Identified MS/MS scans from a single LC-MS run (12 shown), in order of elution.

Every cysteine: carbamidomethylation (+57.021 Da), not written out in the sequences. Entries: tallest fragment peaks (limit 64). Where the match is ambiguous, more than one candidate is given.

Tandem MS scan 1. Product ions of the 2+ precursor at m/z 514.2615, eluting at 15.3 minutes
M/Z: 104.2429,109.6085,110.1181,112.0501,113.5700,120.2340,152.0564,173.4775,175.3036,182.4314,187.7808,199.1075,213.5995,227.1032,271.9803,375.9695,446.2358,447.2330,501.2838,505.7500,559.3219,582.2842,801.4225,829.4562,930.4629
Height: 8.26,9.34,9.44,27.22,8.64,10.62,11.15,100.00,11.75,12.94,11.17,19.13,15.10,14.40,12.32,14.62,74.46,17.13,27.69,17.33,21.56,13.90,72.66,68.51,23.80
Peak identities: 446.24 is y4; 559.32 is y5; 801.42 is y7; 930.46 is y8; 227.10 is b2; 582.28 is b5; 199.11 is a2; 505.75 is p-NH3²⁺
Match: PENQLPSSR
P(correct): 0.99
Other possibilities: none found

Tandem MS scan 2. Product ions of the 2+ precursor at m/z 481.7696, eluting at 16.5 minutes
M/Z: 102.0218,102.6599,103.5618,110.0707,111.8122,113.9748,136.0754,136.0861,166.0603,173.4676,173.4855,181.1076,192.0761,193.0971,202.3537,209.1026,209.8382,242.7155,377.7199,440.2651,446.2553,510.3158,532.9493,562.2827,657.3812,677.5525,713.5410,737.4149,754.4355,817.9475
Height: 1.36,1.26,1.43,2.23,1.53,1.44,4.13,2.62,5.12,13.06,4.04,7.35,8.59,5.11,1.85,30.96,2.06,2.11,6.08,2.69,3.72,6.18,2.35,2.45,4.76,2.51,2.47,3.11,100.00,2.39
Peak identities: 510.32 is y4; 657.38 is y5; 754.44 is y6; 377.72 is y6²⁺; 446.26 is y7²⁺; 209.10 is b2; 737.41 is y6-NH3; 181.11 is a2; 110.07 is Imm-H
Match: AHPFHVVR
P(correct): 0.99
Other possibilities: none found

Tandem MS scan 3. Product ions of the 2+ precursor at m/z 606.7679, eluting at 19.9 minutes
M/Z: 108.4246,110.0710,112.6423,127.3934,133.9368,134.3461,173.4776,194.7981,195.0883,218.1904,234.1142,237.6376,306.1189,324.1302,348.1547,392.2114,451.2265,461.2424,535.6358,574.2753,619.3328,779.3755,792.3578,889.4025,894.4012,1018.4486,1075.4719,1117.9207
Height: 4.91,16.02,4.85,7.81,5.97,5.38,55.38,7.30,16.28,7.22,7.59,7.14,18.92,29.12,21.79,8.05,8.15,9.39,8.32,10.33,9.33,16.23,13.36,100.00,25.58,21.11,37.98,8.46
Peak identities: 451.23 is y3; 348.15 is y5²⁺; 792.36 is y6; 889.40 is y7; 1018.45 is y8; 1075.47 is y9; 195.09 is b2; 324.13 is b3; 306.12 is b3-H2O; 110.07 is Imm-H
Match: HGEPPEDFER
P(correct): 0.99
Other possibilities: none found

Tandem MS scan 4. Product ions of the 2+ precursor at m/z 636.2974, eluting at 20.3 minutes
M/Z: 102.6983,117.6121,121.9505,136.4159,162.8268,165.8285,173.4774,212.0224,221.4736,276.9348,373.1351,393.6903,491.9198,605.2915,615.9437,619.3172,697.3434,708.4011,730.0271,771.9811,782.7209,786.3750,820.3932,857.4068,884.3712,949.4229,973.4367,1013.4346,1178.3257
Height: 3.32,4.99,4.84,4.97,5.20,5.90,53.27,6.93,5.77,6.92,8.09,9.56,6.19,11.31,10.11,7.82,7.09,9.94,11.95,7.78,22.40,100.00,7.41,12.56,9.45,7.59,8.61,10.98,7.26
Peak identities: 786.38 is y7; 393.69 is y7²⁺; 857.41 is y8; 884.37 is b9; 373.14 is int. GEDA
Match: LGEDAPGEDNVR
P(correct): 0.90
Other possibilities: none found

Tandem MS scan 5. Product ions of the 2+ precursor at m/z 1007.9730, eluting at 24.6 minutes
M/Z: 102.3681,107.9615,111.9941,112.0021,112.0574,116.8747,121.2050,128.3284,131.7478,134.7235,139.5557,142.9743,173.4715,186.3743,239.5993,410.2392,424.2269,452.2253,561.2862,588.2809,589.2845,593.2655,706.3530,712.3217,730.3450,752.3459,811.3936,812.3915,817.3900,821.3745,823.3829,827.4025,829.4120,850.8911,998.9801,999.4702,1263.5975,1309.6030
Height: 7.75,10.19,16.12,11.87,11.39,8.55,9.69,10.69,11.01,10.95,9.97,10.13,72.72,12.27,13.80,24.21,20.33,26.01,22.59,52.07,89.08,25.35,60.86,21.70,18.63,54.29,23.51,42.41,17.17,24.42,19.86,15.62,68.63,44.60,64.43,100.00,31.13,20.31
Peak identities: 593.27 is y6; 706.35 is y7; 821.37 is y8; 1263.60 is y13; 850.89 is y16²⁺; 452.23 is b4; 589.28 is b5; 752.35 is b6; 823.38 is b7; 1309.60 is b12; 817.39 is b16-H2O²⁺; 424.23 is a4; 561.29 is a5; 999.47 is p-NH3²⁺
Match: TNVHHYAGSNIDLGTACGK
P(correct): 0.90
Other possibilities: none found

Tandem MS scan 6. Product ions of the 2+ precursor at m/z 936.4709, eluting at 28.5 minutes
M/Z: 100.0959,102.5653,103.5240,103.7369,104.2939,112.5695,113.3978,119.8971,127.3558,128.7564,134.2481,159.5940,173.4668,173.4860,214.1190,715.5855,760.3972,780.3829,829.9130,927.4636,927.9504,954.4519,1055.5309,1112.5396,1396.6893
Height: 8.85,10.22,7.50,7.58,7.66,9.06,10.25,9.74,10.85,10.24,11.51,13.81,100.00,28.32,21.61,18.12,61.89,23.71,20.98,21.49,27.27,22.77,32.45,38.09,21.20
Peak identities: 760.40 is y8; 1055.53 is y11; 1396.69 is y16; 780.38 is y17²⁺; 829.91 is y18²⁺; 214.12 is b2; 1112.54 is b12; 927.46 is p-H2O²⁺; 927.95 is p-NH3²⁺
Match: VNVYGGGVATGHPLGSSGSR
P(correct): 0.90
Other possibilities: none found

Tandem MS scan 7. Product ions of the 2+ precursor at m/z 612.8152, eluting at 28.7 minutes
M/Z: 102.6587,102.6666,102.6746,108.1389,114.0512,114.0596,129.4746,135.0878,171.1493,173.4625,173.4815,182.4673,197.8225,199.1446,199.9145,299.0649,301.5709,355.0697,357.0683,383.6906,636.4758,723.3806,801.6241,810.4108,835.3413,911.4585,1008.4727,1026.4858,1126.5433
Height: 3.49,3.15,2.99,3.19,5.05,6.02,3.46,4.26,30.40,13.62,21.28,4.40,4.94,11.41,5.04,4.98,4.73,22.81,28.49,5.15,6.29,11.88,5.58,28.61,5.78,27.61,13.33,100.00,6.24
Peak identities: 723.38 is y6; 810.41 is y7; 911.46 is y8; 1026.49 is y9; 199.14 is b2; 1008.47 is y9-H2O; 171.15 is a2
Match: VVDTSSNFISR
P(correct): 0.90
Other possibilities: none found

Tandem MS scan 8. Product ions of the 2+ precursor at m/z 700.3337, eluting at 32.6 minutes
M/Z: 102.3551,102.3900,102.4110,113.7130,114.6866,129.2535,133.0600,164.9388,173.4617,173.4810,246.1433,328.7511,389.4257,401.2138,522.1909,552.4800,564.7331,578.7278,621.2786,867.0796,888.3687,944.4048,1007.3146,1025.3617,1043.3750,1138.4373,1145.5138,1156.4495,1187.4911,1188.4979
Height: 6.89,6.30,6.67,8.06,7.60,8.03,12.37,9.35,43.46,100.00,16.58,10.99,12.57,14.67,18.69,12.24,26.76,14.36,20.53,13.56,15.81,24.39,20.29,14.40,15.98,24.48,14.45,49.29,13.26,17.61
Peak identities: 401.21 is y3; 944.40 is y9; 1187.49 is y11; 1188.50 is y11 iso1
Match: IVGWGDGAQDPER
P(correct): 0.90
Other possibilities: none found

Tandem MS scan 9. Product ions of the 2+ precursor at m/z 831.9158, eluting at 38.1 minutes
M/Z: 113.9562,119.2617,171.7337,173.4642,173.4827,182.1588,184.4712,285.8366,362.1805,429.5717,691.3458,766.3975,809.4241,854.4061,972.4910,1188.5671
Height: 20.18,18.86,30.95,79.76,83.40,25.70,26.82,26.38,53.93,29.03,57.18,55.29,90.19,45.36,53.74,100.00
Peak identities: 809.42 is y7; 972.49 is y8; 1188.57 is y10; 362.18 is b3; 691.35 is b6; 854.41 is b7
Match: [Gln->pyro-Glu]-QIHLSEYPVVSHDR
P(correct): 0.90
Other possibilities: none found

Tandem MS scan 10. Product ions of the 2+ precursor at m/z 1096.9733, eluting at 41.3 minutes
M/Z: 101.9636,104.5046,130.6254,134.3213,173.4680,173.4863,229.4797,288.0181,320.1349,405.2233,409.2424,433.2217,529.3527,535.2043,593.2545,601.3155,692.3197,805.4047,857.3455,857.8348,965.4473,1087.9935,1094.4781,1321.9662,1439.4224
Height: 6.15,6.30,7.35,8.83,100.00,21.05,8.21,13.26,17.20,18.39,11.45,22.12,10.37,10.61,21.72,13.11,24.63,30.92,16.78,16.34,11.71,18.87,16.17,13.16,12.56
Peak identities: 409.24 is y3; 320.13 is b3; 433.22 is b4; 593.25 is b5; 692.32 is b6; 805.40 is b7; 965.45 is b8; 1094.48 is b9; 857.35 is b14²⁺; 405.22 is a4
Match: [Gln->pyro-Glu]-QAHLCVLCESCDQEAYVK
P(correct): 0.99
Other possibilities: none found

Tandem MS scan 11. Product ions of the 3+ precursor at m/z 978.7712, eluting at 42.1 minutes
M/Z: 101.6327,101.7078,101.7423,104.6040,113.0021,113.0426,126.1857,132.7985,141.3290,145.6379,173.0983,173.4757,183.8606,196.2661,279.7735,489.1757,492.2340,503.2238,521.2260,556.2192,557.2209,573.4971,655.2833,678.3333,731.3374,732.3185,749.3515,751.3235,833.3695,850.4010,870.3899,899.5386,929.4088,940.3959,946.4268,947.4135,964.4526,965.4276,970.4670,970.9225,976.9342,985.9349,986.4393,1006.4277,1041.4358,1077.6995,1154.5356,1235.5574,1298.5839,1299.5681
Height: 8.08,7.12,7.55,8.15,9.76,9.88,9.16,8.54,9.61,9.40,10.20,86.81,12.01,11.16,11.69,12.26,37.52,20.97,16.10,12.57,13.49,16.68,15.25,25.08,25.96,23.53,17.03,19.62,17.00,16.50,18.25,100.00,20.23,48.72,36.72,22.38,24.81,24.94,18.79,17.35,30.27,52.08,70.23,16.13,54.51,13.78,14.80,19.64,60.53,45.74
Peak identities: 492.23 is y4; 678.33 is y6; 940.40 is y8; 1041.44 is y9; 1154.54 is y10; 1298.58 is y12; 985.93 is y19²⁺; 521.23 is b5; 749.35 is b7; 850.40 is b8; 964.45 is b9; 976.93 is y19-H2O²⁺; 503.22 is b5-H2O; 731.34 is b7-H2O; 732.32 is b7-NH3; 833.37 is b8-NH3; 946.43 is b9-H2O; 947.41 is b9-NH3; 986.44 is y19²⁺ iso1
Match: TGNTFEVTNPGTCGTVGSLTDM[Oxidation]SVDETK
P(correct): 0.90
Other possibilities: none found

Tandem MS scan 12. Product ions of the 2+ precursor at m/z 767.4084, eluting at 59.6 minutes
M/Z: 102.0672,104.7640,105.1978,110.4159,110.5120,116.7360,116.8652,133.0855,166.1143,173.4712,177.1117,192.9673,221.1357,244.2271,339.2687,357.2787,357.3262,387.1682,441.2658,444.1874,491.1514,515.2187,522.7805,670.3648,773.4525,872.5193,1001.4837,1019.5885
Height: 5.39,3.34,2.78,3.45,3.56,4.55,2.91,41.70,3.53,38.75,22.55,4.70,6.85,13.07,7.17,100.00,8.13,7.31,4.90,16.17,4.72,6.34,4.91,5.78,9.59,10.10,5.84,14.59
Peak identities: 773.45 is y6; 872.52 is y7; 1019.59 is y8; 387.17 is b3; 444.19 is b4; 515.22 is b5
Match: [Gln->pyro-Glu]-QFQGAFVDVLLWK
P(correct): 0.90
Other possibilities: none found

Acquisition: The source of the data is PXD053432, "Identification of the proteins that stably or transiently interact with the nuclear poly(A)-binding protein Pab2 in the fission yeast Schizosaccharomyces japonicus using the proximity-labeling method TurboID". Sample origin: Schizosaccharomyces japonicus. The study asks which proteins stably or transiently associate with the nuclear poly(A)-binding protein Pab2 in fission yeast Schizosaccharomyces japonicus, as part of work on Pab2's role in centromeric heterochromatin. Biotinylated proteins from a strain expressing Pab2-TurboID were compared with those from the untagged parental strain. Cells lysed in RIPA buffer; biotinylated proteins captured on streptavidin beads, trypsin-digested, desalted on SOLAµ plates; label-free nanoLC-MS/MS (Easy-nLC 1200, 60-min C18 gradient) on Orbitrap Fusion; MaxQuant search. Conditions of this sample: material: vegetative cells; genotype: parental strain (untagged); treatment: no bait (parental control); extract: streptavidin enrichment of biotinylated proteins. The digest was prepared with trypsin. MS/MS on Orbitrap Fusion, fragmentation by HCD.